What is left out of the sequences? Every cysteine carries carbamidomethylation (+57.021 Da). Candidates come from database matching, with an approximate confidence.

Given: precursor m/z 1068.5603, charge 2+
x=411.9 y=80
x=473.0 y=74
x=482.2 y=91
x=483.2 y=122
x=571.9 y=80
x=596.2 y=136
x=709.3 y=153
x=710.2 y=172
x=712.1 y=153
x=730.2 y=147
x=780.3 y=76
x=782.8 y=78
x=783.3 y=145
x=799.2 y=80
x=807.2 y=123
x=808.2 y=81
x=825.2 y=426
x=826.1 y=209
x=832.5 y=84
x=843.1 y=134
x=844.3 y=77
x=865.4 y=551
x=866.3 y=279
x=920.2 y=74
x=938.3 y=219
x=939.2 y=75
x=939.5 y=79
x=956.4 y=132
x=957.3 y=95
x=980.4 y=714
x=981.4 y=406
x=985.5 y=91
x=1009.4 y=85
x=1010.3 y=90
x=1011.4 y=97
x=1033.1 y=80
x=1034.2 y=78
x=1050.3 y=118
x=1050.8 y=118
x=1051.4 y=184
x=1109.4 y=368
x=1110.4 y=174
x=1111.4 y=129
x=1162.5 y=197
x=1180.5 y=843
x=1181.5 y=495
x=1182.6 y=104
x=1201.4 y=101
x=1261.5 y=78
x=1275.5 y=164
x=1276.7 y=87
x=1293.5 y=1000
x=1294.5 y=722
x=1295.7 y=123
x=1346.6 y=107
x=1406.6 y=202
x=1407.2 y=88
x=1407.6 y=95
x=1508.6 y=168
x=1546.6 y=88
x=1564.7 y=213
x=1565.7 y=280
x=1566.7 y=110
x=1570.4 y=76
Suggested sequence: N(deam)LDEVGTIIAEDGVILAAGHK [probable, 90%]
Modifications: deamidation on N1; Monoisotopic mass: 2135.1110 Da; Explained intensity: 70%
Labelled peaks: b4 473.0, y5 483.2, y6 596.2, y7 709.3, b7-H2O 712.1, b7 730.2, y16^2+ 782.8, b8-H2O 825.2, b8-H2O isotope 826.1, y17^2+ 832.5, b8 843.1, b8 isotope 844.3, y9 865.4, y9 isotope 866.3, b9-H2O 938.3, b9 956.4, b9 isotope 957.3, y10 980.4, y10 isotope 981.4, b10-H2O 1009.4, b10-NH3 1010.3, y11 1109.4, y11 isotope 1110.4, y12 1180.5, y12 isotope 1181.5, y13-H2O 1275.5, y13-H2O isotope 1276.7, y13 1293.5, y13 isotope 1294.5, y14 1406.6, y16 1564.7

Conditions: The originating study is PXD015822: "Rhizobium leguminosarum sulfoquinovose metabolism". The sample originates from Rhizobium cf. leguminosarum. Recorded for this sample: material: whole cell lysate; treatment: sulfoquinovose. Protein cleavage by trypsin. Instrument and fragmentation method: LTQ Orbitrap Elite, CID. Fragment masses are of low resolution, good to about 0.5 m/z.